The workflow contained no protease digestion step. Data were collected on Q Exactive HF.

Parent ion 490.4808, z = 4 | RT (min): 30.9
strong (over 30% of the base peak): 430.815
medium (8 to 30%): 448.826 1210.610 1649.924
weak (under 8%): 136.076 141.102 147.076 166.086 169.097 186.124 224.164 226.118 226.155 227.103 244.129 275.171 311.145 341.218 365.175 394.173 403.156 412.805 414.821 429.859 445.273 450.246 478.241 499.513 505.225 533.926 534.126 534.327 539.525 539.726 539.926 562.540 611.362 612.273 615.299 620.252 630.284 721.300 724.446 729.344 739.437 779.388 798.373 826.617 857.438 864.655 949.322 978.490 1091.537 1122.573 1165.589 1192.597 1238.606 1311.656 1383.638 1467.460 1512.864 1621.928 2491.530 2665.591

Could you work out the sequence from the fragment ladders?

Precursor m/z 490.4808 at 4+ works out to 1957.894 Da neutral mass.

y ions, from the C-terminus, starting at water plus a proton (19.018):
y1 147.076: +128.058 = Q
y2 275.171: +128.095 = K
y4 505.225: +230.054 = a gap consistent with D + D
y5 620.252: +115.027 = D
y6 721.300: +101.048 = T
From: last y ion; to: whole peptide (MH+); difference: 1237.60 = an open gap

For the b series, read from the N-terminus and start from a proton (1.007):
b? 478.241: +477.234 = an open gap
b? 615.299: +137.058 = H
b? 729.344: +114.045 = N
b? 857.438: +128.094 = K
b? 1091.537: +234.099 = a gap consistent with A + Y, or F + S, or H + P
b? 1238.606: +147.069 = F

Sequence with mass gaps: <gap 477.234>HNK<gap 234.099>FTD<gap 230.054>KQ.

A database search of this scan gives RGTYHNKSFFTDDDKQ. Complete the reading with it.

Gap 477.234 -> RGTY (477.234)
Gap 234.099 -> SF (234.100)
Gap 230.054 -> DD (230.054)
The whole peptide comes to 1957.892 Da, against 1957.894 measured.

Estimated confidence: 0.99
Marked peaks:
136.076: Imm-Y
147.076: y1
275.171: y2
365.175: b6(2+)
450.246: a4
478.241: b4
505.225: y4
615.299: b5
620.252: y5
721.300: y6
729.344: b6
857.438: b7
1091.537: b9
1210.610: a10
1238.606: b10